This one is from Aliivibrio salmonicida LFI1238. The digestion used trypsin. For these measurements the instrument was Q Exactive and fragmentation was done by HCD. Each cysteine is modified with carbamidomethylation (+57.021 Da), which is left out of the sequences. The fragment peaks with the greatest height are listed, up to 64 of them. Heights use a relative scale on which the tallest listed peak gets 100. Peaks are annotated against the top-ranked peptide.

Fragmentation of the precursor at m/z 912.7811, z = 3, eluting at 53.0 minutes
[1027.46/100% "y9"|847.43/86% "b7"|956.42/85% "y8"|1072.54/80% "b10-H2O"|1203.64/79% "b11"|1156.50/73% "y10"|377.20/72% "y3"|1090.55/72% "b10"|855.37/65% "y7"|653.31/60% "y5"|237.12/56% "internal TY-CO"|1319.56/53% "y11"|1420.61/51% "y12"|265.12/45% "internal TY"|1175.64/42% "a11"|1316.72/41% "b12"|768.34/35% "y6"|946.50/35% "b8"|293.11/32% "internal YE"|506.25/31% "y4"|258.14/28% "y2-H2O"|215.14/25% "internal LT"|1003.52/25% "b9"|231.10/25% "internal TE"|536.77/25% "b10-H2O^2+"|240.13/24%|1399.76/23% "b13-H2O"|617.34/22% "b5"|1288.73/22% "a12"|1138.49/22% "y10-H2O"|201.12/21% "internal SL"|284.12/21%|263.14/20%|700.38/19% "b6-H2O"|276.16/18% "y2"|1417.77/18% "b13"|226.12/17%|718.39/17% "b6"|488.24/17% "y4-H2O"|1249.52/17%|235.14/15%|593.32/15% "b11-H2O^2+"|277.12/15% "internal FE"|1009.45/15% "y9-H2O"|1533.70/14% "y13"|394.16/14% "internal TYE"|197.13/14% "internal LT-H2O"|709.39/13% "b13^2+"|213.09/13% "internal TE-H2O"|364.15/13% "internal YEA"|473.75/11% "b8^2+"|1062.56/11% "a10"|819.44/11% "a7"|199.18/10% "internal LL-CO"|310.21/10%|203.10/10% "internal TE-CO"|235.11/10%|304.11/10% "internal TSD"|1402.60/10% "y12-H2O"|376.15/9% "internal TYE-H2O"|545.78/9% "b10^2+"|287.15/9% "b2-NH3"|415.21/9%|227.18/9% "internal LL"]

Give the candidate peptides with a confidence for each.
1) FRELATEVGSLLTYEATSDFETEK [secure, 99%]

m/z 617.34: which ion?
m/z: 617.34 | Ion: b5 | Description: the first 5 residues (FRELA), charge 1+